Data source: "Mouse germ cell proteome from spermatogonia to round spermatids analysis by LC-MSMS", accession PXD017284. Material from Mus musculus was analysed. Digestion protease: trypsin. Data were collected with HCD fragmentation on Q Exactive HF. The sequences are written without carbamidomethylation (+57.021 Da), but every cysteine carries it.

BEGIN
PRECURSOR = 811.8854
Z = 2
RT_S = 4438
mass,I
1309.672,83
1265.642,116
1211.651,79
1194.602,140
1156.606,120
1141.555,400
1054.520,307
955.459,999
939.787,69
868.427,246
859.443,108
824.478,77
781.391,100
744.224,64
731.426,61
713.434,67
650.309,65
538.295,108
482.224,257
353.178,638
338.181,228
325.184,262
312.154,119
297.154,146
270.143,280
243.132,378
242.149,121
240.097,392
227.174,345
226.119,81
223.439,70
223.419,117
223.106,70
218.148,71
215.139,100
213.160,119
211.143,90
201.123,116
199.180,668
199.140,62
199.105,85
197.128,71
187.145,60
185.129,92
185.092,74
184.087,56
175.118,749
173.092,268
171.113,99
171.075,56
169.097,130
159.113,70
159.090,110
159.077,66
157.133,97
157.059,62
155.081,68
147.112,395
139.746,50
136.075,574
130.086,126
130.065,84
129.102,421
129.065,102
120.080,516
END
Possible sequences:
  [Gln->pyro-Glu]-QQLESVSSGWTVYR	0.99
Elemental formula: C72H107N19O24
Theoretical neutral mass: 1621.7736 Da
Mass error: -10.7 ppm
Bond coverage: 10 of 13
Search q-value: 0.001
Protein's organism: Mus musculus
Precursor neutral mass: 1621.756 Da
Stretches of unproven order: Q1-Q2, G9-W10, T11-V12
Peaks accounted for: 175.118 y1, 338.181 y2, 538.295 y4, 781.391 y6, 868.427 y7, 955.459 y8, 1054.520 y9, 1141.555 y10, 240.097 b2, 353.178 b3, 482.224 b4, 650.309 b6-H2O, 325.184 a3, 201.123 int TV, 215.139 int LE-CO, 242.149 int QL, 243.132 int LE, 136.075 immonium Y, 159.090 immonium W